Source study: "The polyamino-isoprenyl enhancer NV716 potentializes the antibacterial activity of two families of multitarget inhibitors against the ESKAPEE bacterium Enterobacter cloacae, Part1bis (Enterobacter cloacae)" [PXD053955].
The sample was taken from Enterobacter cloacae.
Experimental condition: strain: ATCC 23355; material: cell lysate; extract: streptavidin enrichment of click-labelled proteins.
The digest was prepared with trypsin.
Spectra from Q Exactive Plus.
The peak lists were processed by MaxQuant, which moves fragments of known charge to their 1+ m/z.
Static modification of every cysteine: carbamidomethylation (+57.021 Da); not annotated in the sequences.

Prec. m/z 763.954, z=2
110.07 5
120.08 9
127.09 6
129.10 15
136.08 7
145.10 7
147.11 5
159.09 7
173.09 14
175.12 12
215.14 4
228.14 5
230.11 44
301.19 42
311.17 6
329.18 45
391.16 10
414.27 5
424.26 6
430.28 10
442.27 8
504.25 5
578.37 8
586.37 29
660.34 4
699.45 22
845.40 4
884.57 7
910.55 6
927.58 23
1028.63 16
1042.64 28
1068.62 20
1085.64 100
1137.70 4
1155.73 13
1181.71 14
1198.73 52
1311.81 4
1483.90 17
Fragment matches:
m/z 175.12: y1+
m/z 430.28: y4+
m/z 586.37: y6+
m/z 699.45: y7+
m/z 927.58: y9+
m/z 1028.63: y10+
m/z 1085.64: y11+
m/z 1198.73: y12+
m/z 173.09: b2+
m/z 230.11: b3+
m/z 329.18: b4+
m/z 442.27: b5+
m/z 910.55: y9-NH3+
m/z 1068.62: y11-NH3+
m/z 1181.71: y12-NH3+
m/z 311.17: b4-H2O+
m/z 424.26: b5-H2O+
m/z 145.10: a2+
m/z 301.19: a4+
m/z 414.27: a5+
m/z 228.14: int(AGV)
First choice: TAGVIGTGK(+43.01)IGVAALR
Match probability: 90%
Alternative assignments: none
PTMs: carbamylation on K9
Elemental formula: C66H119N21O20
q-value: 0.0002